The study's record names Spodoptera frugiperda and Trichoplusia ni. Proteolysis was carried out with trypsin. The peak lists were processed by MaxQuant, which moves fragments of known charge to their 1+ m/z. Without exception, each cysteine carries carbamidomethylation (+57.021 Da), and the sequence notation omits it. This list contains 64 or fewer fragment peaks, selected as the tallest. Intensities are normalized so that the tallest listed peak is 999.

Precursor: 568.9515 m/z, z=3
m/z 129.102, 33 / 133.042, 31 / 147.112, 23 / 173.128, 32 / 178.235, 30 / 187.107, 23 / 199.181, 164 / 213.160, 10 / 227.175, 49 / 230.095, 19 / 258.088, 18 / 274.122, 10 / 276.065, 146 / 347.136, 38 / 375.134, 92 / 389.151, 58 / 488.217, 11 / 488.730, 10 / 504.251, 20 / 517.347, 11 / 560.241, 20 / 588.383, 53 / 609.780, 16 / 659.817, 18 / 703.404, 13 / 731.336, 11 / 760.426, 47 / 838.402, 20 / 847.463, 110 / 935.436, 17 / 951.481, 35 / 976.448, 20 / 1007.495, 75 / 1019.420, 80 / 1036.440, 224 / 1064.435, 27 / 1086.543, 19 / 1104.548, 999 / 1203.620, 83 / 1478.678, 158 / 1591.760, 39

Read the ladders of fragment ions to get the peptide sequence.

The precursor has m/z 568.9515 and charge 3+, which gives a neutral mass of 1703.833 Da.

Start at 19.018 (water plus a proton) and follow the y series from the C-terminus:
y1 147.112: +128.094 = K
y 517.347: +370.235 = an unread stretch
y 588.383: +71.036 = A
y 703.404: +115.021 = D
y 760.426: +57.022 = G
y 847.463: +87.037 = S
y 1007.495: +160.032 = C(+57.02)
y 1104.548: +97.053 = P
y 1203.620: +99.072 = V
y 1478.678: +275.058 = a gap that may be C(+57.02) + D (this step gives no order)
y 1591.760: +113.082 = L/I
From the last y ion to the intact peptide (MH+): 113.08 = L/I

What the steps support is LL[275.058]VPCSGDA[370.235]K; they leave the rest open. Read L as L or I.

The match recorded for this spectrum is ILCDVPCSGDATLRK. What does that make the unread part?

275.058 = C(+57.02)D (calculated 275.058)
370.235 = TLR (calculated 370.233)
Total: 1703.833 Da calculated, 1703.833 Da from the precursor.

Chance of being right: 0.99
Peak identities:
y1-H2O: 129.102
imm(C(cam)): 133.042
y1: 147.112
a2: 199.181
b2: 227.175
int(LC): 274.122
int(CD): 276.065
int(CDV): 375.134
int(LCD): 389.151
int(LCDV): 488.217
y9++: 504.251
y4: 517.347
y5: 588.383
y12++: 659.817
y6: 703.404
y13-NH3++: 731.336
y7: 760.426
y8: 847.463
y9: 1007.495
y10-H2O: 1086.543
y10: 1104.548
y11: 1203.620
y13: 1478.678
y14: 1591.760